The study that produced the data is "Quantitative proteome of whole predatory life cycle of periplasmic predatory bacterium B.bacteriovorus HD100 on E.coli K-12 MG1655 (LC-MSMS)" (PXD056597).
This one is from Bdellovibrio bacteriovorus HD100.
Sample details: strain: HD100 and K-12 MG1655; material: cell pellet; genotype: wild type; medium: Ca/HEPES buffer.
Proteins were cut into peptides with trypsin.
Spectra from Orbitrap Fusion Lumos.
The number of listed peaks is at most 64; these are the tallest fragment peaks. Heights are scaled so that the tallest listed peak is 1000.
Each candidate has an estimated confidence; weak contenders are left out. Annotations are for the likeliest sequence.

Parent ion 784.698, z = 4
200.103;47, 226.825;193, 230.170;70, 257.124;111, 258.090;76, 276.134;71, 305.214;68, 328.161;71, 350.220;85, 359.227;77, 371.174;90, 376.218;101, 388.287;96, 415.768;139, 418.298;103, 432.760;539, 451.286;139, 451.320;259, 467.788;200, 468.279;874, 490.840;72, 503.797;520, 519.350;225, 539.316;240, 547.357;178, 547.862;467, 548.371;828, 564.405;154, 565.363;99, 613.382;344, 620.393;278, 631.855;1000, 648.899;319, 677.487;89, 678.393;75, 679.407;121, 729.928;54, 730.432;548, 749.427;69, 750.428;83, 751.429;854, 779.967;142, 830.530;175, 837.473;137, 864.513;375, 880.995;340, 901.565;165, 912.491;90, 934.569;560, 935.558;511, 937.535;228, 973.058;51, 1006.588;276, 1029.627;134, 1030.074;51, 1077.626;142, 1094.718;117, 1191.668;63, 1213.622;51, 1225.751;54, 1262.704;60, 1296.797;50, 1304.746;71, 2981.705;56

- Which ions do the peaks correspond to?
  - b(4), 751.429
- y(2), 548.371
- y(8)++, 730.432
- b(6), 935.558
- y(5)++, 547.862
- b(5), 864.513
- y(6)++, 613.382
- y(11)++, 880.995
- y(7)++, 648.899
- b(7), 1006.588
- y(1), 451.320
- y(12)++, 937.535
- y(4)++, 519.350
- b(2)-H2O, 547.357
- y(9)++, 779.967
- b(8), 1077.626
- y(10)++, 837.473
- y(5), 1094.718
- AAN internal, 257.124
- b(1), 418.298
- b(2), 565.363
- MGGK[TMTpro] internal, 678.393
- y(3)++, 490.840
- AAAN internal, 328.161
- tag ion, 305.214
- b(9), 1191.668
- b(10), 1262.704
- y(6), 1225.751
- y(13)++, 973.058
- y(14)++, 1030.074
- y(7), 1296.797

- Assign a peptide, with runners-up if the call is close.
  [TMTpro]-LFGEIAAANALSDVYAMGGK[TMTpro]PK[TMTpro] [99%]

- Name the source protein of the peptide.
  Selenide, water dikinase (selD, Q6MK42), residues 79 to 100.

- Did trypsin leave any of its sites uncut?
  Count: 0.